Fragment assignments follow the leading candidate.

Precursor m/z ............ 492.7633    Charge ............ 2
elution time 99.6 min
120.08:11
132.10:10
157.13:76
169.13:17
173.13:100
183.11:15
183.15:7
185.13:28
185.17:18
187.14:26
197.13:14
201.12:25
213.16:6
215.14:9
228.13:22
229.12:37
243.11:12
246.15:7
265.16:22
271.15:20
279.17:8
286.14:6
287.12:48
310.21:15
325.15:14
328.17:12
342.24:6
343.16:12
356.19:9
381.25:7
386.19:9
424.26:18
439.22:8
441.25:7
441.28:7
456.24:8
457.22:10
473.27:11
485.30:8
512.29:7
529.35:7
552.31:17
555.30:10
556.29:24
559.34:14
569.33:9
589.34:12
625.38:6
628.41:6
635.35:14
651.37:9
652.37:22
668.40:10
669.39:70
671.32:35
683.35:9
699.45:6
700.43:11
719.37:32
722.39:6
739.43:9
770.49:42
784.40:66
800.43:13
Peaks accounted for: 287.12 y2, 386.19 y3, 457.22 y4, 229.12 y4^2, 556.29 y5, 671.32 y6, 784.40 y7, 201.12 b2, 183.11 b2-18, 173.13 a2, 286.14 int(DVA)
Best match: SLLDVAVHM 99%
Mods: none | Elemental formula: C43H73N11O13S | Monoisotopic mass: 983.5110 Da | Precursor mass error: +1.1 ppm | Bond coverage: 6 of 8 | Observed mass: 983.512 Da | Order not shown by the fragments: S1-L2, H8-M9

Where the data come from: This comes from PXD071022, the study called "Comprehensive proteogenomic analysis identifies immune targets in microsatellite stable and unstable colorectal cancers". The sample was sourced from Homo sapiens. Recorded for this sample: material: primary tumor tissue (colon); clinical group: colorectal adenocarcinoma; extract: HLA class I peptides (W6/32 immunoprecipitation). Digestion enzyme: none used. Instrument for these spectra: Orbitrap Ascend.